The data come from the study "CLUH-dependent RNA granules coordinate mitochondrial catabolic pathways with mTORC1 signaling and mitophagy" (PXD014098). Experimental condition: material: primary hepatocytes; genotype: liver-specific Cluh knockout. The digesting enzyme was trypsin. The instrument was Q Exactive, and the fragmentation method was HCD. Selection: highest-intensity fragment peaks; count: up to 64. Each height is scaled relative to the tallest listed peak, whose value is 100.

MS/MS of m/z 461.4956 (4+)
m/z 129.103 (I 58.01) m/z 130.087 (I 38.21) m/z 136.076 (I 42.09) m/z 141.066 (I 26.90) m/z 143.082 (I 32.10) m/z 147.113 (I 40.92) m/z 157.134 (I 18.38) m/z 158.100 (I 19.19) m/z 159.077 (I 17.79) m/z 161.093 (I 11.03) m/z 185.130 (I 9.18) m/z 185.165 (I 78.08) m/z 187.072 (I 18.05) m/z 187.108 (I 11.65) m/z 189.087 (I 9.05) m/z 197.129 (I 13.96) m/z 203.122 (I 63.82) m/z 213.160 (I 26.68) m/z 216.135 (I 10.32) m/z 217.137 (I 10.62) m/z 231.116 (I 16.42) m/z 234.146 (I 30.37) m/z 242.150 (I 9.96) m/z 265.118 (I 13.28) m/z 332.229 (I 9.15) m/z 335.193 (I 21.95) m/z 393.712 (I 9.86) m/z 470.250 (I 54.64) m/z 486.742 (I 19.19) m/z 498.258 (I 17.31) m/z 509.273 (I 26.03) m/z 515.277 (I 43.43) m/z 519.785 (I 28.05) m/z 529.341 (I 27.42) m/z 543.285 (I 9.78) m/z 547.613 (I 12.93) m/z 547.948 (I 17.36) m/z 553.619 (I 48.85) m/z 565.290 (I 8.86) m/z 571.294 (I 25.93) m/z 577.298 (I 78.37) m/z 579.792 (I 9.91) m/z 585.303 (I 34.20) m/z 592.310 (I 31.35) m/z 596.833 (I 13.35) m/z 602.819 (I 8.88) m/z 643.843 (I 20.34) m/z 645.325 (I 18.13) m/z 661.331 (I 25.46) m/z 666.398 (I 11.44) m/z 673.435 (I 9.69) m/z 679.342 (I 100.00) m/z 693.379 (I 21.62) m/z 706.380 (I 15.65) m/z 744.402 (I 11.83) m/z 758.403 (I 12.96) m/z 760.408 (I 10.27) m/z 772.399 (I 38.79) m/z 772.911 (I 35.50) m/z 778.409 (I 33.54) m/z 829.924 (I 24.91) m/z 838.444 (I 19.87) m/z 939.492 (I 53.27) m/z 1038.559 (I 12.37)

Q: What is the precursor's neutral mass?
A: The neutral mass is 1841.953 Da, from (m/z − 1.00728) × 4.

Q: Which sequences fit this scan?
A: IADGTVKREDIFYTSK (0.99)

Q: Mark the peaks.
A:
577.298  y15^3
129.103  y1-18
553.619  y14^3
515.277  y13^3
136.076  immonium Y
147.113  y1
130.087  y1-17
234.146  y2
829.924  y14^2
335.193  y3
693.379  y11^2
643.843  y10^2
157.134  a2
645.325  y5
498.258  y4
758.403  y6
216.135  y2-18
579.792  y9^2
543.285  b10^2
185.130  b2
Probable second peptide in the scan: VIMVTGDHPITAK/3 at m/z 461.25, with b2 213.160, y6 666.398, y8 838.444, y9 939.492, y10 1038.559